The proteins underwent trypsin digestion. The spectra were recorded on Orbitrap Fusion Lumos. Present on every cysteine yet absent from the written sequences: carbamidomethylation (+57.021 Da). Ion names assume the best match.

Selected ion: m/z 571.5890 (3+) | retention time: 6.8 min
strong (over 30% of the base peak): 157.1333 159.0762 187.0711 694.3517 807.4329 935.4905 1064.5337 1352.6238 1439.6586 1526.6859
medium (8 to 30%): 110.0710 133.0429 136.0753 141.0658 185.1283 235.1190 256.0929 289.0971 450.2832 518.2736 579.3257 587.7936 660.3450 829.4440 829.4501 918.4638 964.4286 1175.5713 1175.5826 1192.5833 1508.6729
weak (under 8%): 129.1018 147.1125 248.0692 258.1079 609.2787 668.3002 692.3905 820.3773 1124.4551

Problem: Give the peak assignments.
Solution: 129.1018 y1-H2O+ | 133.0429 imm(C(cam)) | 147.1125 y1+ | 159.0762 a2+ | 187.0711 b2+ | 248.0692 int. SC | 256.0929 b3-H2O+ | 258.1079 int. QE | 289.0971 int. CQ | 450.2832 y3+ | 579.3257 y4+ | 587.7936 y9-H2O++ | 668.3002 y10-NH3++ | 694.3517 y5+ | 807.4329 y6+ | 918.4638 y7-NH3+ | 935.4905 y7+ | 1064.5337 y8+ | 1175.5713 y9-NH3+ | 1192.5833 y9+ | 1352.6238 y10+ | 1439.6586 y11+ | 1508.6729 y12-H2O+ | 1526.6859 y12+

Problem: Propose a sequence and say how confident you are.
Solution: DASSCQEQLDEFRK
Posterior probability: 0.99

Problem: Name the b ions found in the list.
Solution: b2.